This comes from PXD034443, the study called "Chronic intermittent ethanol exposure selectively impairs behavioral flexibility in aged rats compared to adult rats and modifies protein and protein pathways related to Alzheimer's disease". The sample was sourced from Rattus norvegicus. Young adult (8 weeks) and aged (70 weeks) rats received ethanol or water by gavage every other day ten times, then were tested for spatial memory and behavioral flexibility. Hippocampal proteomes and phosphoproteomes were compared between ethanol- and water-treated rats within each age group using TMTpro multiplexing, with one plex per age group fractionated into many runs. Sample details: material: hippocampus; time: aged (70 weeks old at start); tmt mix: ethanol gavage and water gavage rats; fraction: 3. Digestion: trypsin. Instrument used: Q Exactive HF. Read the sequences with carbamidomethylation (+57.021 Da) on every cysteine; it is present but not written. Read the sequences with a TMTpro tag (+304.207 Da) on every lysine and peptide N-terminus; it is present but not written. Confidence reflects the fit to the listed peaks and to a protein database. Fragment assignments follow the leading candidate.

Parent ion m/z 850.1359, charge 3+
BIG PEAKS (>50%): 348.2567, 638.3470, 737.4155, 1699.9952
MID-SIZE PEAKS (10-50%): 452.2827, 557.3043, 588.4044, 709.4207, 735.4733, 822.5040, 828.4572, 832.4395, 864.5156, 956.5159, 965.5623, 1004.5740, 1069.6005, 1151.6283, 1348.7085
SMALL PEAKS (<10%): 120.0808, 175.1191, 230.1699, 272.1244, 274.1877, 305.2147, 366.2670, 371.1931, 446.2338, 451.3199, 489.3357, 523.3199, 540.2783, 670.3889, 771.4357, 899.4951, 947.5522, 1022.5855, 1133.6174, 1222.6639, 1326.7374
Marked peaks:
mz,ion
120.0808,immonium F
175.1191,y1
274.1877,y2
305.2147,tag ion
348.2567,a1
489.3357,b2
540.2783,y5-NH3
557.3043,y5
588.4044,b3
670.3889,y6
735.4733,b4
771.4357,y7
828.4572,y8
864.5156,b5
899.4951,y9
947.5522,b6-H2O
956.5159,y10
965.5623,b6
1004.5740,b7-H2O
1022.5855,b7
1069.6005,y11
1133.6174,b8-H2O
1151.6283,b8
1222.6639,b9
1326.7374,y14
1348.7085,b11-H2O
Possible identities:
  AIVFETGEAGSILGAGTLPGEVR: 99%
Theoretical neutral mass: 2547.3869 Da
Precursor mass error: -0.4 ppm
Intensity explained: 53%
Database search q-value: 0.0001
Measured neutral mass: 2547.386 Da